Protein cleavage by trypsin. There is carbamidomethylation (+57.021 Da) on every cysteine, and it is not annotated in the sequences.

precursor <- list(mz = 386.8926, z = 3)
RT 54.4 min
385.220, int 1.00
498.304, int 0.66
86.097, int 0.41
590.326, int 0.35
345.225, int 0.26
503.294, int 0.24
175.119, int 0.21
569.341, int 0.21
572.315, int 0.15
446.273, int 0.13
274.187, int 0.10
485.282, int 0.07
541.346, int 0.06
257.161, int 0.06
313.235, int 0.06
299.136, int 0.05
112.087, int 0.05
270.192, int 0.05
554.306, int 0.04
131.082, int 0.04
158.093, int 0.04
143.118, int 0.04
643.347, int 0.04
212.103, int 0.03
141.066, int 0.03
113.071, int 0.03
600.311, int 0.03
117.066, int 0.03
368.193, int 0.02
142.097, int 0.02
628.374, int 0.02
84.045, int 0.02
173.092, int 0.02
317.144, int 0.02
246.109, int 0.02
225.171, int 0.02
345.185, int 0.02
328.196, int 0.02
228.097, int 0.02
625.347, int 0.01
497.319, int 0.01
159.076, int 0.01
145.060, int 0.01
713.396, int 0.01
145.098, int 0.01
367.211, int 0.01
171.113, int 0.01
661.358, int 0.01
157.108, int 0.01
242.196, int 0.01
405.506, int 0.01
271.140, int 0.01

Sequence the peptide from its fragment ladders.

The precursor, m/z 386.8926 with charge state 3+, has neutral mass 1157.656 Da.

y series from the C-terminal end, starting value H2O + H+ (19.018):
y1 175.119: +156.101 = R
y2 274.187: +99.068 = V
y3 345.225: +71.038 = A
y4 446.273: +101.048 = T
y5 503.294: +57.021 = G
y6 590.326: +87.032 = S
y7 661.358: +71.032 = A
Final y -> MH+: 497.31 = residues left unassigned

Series: b; read from: N-terminus; start: a proton (1.007):
b2 270.192: +269.185 = possibly L/I + R
b3 385.220: +115.028 = D
b4 498.304: +113.084 = L/I
b5 569.341: +71.037 = A
b7 713.396: +144.055 = possibly G + S

Partial sequence: [gap 269.185]DLASGTAVR. Each L may be isoleucine.

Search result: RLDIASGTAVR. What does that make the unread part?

269.185: RL, 269.185 by calculation
Whole peptide: calculated 1157.652 Da, measured 1157.656.

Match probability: 99%
Fragment ions: {"b_3": 385.22, "b_4": 498.30, "immonium L/I": 86.10, "y_6": 590.33, "y_3": 345.23, "y_5": 503.29, "y_1": 175.12, "b_5": 569.34, "y_6-H2O": 572.32, "y_4": 446.27, "y_2": 274.19, "y_5-H2O": 485.28, "a_5": 541.35, "y_2-NH3": 257.16, "immonium R-NH3": 112.09, "b_2": 270.19, "int. AS-CO": 131.08, "y_1-NH3": 158.09, "int. AV-CO": 143.12, "y_7-H2O": 643.35, "int. AS-H2O": 141.07, "int. SG-CO": 117.07, "b_3-NH3": 368.19, "int. TA": 173.09, "int. ASGT": 317.14, "int. SGT": 246.11, "y_3-NH3": 328.20, "int. SGT-H2O": 228.10, "int. AS": 159.08, "int. SG": 145.06, "b_7": 713.40, "int. TA-CO": 145.10, "b_3-H2O": 367.21, "int. AV": 171.11, "y_7": 661.36, "y_1-H2O": 157.11, "a_2": 242.20}